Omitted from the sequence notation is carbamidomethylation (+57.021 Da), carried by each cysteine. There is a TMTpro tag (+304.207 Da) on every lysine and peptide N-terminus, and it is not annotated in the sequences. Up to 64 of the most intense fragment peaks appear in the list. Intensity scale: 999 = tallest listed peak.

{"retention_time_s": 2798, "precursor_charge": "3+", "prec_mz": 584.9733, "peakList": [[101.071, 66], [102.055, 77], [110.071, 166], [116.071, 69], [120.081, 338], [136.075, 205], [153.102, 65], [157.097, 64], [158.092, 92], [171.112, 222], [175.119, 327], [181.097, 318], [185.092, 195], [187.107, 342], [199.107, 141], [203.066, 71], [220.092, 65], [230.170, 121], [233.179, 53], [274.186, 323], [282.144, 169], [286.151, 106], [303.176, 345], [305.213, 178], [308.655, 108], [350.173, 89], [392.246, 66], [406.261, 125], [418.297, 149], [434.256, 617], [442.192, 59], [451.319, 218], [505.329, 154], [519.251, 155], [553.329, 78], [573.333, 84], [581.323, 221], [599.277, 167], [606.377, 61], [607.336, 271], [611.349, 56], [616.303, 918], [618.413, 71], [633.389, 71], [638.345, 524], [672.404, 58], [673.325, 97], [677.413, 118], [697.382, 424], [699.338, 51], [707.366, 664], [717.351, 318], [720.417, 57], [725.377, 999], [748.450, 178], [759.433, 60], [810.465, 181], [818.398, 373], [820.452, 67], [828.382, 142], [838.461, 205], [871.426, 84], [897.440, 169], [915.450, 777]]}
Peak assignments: 725.377 -> b4, 616.303 -> y5, 915.450 -> y8, 707.366 -> b4-H2O, 434.256 -> b1, 638.345 -> b3, 697.382 -> a4, 818.398 -> y7, 303.176 -> y2, 120.081 -> imm F, 175.119 -> y1, 717.351 -> y6, 181.097 -> internal PT-H2O, 171.112 -> internal PT-CO, 581.323 -> b2, 838.461 -> b5, 185.092 -> internal PS, 810.465 -> a5, 305.213 -> tag ion, 897.440 -> y8-H2O, 599.277 -> y5-NH3, 519.251 -> y4, 199.107 -> internal PT, 406.261 -> a1, 308.655 -> y5^2, 286.151 -> y2-NH3, 158.092 -> y1-NH3, 350.173 -> y6-H2O^2, 553.329 -> a2, 102.055 -> imm E, 820.452 -> b5-H2O, 101.071 -> imm Q, 157.097 -> internal PS-CO, 442.192 -> internal PSEQ, 699.338 -> y6-H2O
Top candidate: EFGSLPTTPSEQR
Reliability: 99%
Elemental formula: C70[13C]7H122N18[15N]2O26
Calculated monoisotopic mass: 1751.9015 Da
Bonds covered: 11 of 12
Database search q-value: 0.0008
From protein: Syntaxin-7 (STX7, O15400)
Precursor neutral mass: 1751.898 Da
Residues whose order the peaks leave open: S10-E11

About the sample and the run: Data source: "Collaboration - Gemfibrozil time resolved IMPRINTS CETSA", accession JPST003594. Species: Homo sapiens. Cleaved with trypsin. The mass spectrometer used was Q Exactive, with HCD as the fragmentation method.